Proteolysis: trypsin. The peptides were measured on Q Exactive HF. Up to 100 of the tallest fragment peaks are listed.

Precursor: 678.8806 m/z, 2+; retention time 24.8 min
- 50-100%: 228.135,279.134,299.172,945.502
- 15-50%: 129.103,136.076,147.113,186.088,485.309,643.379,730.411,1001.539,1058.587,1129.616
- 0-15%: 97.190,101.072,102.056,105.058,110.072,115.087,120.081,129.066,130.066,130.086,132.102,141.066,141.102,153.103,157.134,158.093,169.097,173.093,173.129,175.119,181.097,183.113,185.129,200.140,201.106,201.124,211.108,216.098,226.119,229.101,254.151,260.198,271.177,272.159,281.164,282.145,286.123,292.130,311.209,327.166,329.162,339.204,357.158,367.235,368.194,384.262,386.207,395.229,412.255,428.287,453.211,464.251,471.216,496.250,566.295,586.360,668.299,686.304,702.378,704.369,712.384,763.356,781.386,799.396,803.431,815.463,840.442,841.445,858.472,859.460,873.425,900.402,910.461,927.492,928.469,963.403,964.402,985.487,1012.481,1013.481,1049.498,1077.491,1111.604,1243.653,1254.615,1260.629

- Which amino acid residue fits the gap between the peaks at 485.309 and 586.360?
  The residue matching the gap of 101.051 is threonine (T), residue mass 101.048.

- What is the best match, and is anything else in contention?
  INALSQSGTGPAIK, confident, 99%

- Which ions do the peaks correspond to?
  b3: 299.172
b2: 228.135
y10: 945.502
y8: 730.411
y12: 1129.616
y1: 147.113
y11: 1058.587
y7: 643.379
internal NA: 186.088
y5: 485.309
y1-H2O: 129.103
y4: 428.287
internal LS-H2O: 183.113
y9-NH3: 841.445
y9: 858.472
b2-NH3: 211.108
internal ALS-H2O: 254.151
a2: 200.140
internal AL-CO: 157.134
internal NA-CO: 158.093
Imm-Q: 101.072
y10-H2O: 927.492
b3-NH3: 282.145
internal AL: 185.129
internal GPA: 226.119
y1-NH3: 130.086
y6: 586.360
y2: 260.198
internal LS: 201.124
a4: 384.262
internal ALS: 272.159
internal PA: 169.097
y10-NH3: 928.469
a3: 271.177
b3-H2O: 281.164
internal SQ: 216.098
internal NALS: 386.207
internal PA-CO: 141.102
b4: 412.255
internal TGPA: 327.166
internal LS-CO: 173.129
y10-H2O++: 464.251
b4-NH3: 395.229
internal GPAI: 339.204
y12-H2O: 1111.604

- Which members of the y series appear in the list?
  y1, y2, y4, y5, y6, y7, y8, y9, y10, y11 and y12.